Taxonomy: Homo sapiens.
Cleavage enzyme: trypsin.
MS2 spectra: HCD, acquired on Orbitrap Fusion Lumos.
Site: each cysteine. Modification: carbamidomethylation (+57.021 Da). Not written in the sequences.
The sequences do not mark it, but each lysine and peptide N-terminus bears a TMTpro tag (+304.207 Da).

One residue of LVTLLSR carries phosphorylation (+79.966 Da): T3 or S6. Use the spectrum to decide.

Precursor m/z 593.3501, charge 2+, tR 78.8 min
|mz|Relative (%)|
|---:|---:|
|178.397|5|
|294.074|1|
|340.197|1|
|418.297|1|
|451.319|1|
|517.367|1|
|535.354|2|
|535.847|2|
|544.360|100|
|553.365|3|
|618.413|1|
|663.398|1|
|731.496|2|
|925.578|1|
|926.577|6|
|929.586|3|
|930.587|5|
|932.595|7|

S6 is the site: LVTLLS(ph)R. What is seen for b3 at 618.413 and b4 at 731.496 fits S6 and does not fit T3.

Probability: 85%
Also possible: LVTLIS(ph)R [5%]
Assignments for the first candidate: 544.360 prec-H3PO4^2 | 731.496 b4 | 618.413 b3 | 418.297 b1 | 517.367 b2